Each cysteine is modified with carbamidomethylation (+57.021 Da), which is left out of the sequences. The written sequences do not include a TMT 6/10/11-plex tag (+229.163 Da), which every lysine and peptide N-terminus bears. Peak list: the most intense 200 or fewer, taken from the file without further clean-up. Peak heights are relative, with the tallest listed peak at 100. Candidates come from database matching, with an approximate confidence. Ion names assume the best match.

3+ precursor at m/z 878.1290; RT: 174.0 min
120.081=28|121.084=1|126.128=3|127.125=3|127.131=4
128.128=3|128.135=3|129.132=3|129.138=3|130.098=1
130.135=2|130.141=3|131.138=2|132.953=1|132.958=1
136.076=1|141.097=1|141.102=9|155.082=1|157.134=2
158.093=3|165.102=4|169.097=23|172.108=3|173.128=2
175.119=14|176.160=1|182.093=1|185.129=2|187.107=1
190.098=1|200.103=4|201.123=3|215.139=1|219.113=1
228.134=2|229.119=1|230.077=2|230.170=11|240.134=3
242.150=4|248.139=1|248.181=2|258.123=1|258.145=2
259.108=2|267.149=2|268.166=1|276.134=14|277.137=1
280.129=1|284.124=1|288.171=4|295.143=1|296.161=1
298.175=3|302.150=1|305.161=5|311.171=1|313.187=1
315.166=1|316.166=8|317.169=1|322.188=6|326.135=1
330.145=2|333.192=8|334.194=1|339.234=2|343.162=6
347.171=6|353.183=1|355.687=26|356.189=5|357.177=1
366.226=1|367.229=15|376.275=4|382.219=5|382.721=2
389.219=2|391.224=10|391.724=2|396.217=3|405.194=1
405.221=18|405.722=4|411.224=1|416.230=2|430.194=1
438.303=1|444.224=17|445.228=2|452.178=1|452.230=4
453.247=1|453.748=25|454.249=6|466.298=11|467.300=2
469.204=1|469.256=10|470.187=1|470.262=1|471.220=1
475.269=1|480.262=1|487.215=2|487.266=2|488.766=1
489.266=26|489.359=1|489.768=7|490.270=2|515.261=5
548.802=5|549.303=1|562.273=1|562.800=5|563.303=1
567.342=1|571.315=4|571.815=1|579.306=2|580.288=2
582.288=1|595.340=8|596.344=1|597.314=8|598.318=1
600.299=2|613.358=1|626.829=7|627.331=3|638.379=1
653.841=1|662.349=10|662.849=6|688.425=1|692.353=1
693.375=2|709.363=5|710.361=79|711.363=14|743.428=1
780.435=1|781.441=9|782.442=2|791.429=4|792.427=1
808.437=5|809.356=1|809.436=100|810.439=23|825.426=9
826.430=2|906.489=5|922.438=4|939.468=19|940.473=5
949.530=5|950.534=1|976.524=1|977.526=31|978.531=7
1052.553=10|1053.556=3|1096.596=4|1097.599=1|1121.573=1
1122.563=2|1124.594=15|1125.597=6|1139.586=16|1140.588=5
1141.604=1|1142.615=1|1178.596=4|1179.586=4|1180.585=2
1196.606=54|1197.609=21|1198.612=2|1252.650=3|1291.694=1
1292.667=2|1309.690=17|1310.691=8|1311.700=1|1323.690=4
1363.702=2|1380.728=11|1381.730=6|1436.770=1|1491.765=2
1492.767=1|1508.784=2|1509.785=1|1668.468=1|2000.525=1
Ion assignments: 175.119 y1 +R, 322.188 y2 +F, 469.256 y3 +F, 597.314 y4 +Q, 825.426 y6 +DL, 939.468 y7 +N, 1052.553 y8 +L, 1139.586 y9 +S, 1196.606 y10 +G, 1309.690 y11 +L, 1380.728 y12 +A, 1508.784 y13 +Q, 367.229 b1 +H, 466.298 b2 +V, 595.340 b3 +E, 298.175 b3²⁺, 710.361 b4 +D, 355.687 b4²⁺, 809.436 b5 +V, 405.221 b5²⁺, 906.489 b6 +P, 453.748 b6²⁺, 977.526 b7 +A, 489.266 b7²⁺, 1124.594 b8 +F, 562.800 b8²⁺, 1252.650 b9 +Q, 626.829 b9²⁺, 1323.690 b10 +A, 662.349 b10²⁺, 1436.770 b11 +L, 158.093 y1-NH3, 305.161 y2-NH3, 452.230 y3-NH3, 579.306 y4-H2O, 580.288 y4-NH3, 693.375 y5-NH3, 922.438 y7-NH3, 1121.573 y9-H2O, 1122.563 y9-NH3, 1178.596 y10-H2O, 1292.667 y11-NH3, 1363.702 y12-NH3, 1491.765 y13-NH3, 692.353 b4-H2O, 791.429 b5-H2O, 396.217 b5-H2O²⁺, 480.262 b7-H2O²⁺, 653.841 b10-NH3²⁺, 339.234 a1, 438.303 a2, 567.342 a3, 781.441 a5, 949.530 a7, 1096.596 a8, 141.102 PA-CO internal, 157.134 AL-CO internal, 169.097 PA internal, 172.108 QA-CO internal, 173.128 SL-CO internal, 185.129 AL internal, 200.103 QA internal, 201.123 SL internal, 219.113 AF internal, 228.134 LN internal, 229.119 VE internal, 230.077 ND internal, 240.134 LGS-H2O internal, 242.150 LQ internal, 248.139 FQ-CO internal, 258.145 LGS internal, 267.149 FF-CO internal, 268.166 VPA internal, 276.134 FQ internal, 295.143 FF internal, 313.187 QAL internal, 315.166 SLN internal, 316.166 PAF internal, 343.162 LND internal, 347.171 AFQ internal, 357.177 DLQ internal, 389.219 LQF internal, 430.194 SLND internal, 444.224 PAFQ internal, 471.220 NDLQ internal, 515.261 PAFQA internal, 120.081 immonium F, 230.170 intact tag, 126.128 reporter ion, 127.125 reporter ion, 127.131 reporter ion, 128.128 reporter ion, 128.135 reporter ion, 129.132 reporter ion, 129.138 reporter ion, 130.135 reporter ion, 130.141 reporter ion, 131.138 reporter ion, 121.084 immonium F iso1, 277.137 FQ internal iso1, 317.169 PAF internal iso1, 356.189 b4²⁺ iso1, 405.722 b5²⁺ iso1, 445.228 PAFQ internal iso1, 454.249 b6²⁺ iso1, 467.300 b2 iso1, 470.262 y3 iso1, 489.768 b7²⁺ iso1, 490.270 b7²⁺ iso2, 563.303 b8²⁺ iso1, 596.344 b3 iso1, 598.318 y4 iso1, 627.331 b9²⁺ iso1, 662.849 b10²⁺ iso1, 711.363 b4 iso1, 782.442 a5 iso1, 792.427 b5-H2O iso1, 810.439 b5 iso1, 826.430 y6 iso1, 940.473 y7 iso1, 950.534 a7 iso1, 978.531 b7 iso1, 1053.556 y8 iso1, 1097.599 a8 iso1, 1125.597 b8 iso1, 1140.588 y9 iso1, 1197.609 y10 iso1, 1198.612 y10 iso2, 1310.691 y11 iso1, 1311.700 y11 iso2, 1381.730 y12 iso1, 1492.767 y13-NH3 iso1, 1509.785 y13 iso1
Shortlist:
1. HVEDVPAFQALGSLNDLQFFR, 99%
Precursor error: +0.1 ppm
Matched intensity: 90%
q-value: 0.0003
Taxon: Homo sapiens
Measured neutral mass: 2631.365 Da
Residues whose order the peaks leave open: D16-L17

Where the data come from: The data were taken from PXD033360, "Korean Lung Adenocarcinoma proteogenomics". Sample source (organism): Homo sapiens. Recorded for this sample: material: lung tissue; clinical group: never-smoker lung adenocarcinoma without EGFR or ALK alteration; extract: tryptic peptides, high-pH reversed-phase fraction, global proteome; fraction: 8. Proteins were proteolysed with trypsin. Note that the data were acquired on Q Exactive with HCD fragmentation.